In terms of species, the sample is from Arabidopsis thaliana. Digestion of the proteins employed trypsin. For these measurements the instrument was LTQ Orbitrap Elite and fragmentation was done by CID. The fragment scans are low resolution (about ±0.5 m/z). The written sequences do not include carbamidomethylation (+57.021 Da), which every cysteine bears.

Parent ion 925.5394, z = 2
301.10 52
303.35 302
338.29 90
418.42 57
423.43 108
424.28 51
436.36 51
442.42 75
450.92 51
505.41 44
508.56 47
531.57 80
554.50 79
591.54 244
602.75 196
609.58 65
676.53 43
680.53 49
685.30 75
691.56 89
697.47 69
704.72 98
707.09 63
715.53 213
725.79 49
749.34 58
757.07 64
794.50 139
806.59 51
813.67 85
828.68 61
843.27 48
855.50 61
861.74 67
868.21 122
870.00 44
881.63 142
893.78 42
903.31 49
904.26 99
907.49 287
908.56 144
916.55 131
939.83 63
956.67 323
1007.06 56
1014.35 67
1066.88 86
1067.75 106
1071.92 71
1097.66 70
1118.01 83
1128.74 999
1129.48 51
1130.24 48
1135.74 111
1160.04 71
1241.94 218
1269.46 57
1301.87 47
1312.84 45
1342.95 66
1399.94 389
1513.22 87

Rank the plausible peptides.
  [Gln->pyro-Glu]-QLLIGTIGDQILALDKR (firm, 99%)

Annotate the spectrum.
* 303.35 = y2
* 338.29 = b3
* 418.42 = y3
* 423.43 = a4
* 508.56 = b5
* 531.57 = y4
* 591.54 = b6-H2O
* 609.58 = b6
* 691.56 = y13-H2O++
* 697.47 = y6-H2O
* 715.53 = y6
* 757.07 = y14++
* 813.67 = y15++
* 828.68 = y7
* 916.55 = parent-H2O++
* 956.67 = y8
* 1128.74 = y10
* 1135.74 = b11
* 1241.94 = y11
* 1301.87 = b13-H2O
* 1342.95 = y12
* 1399.94 = y13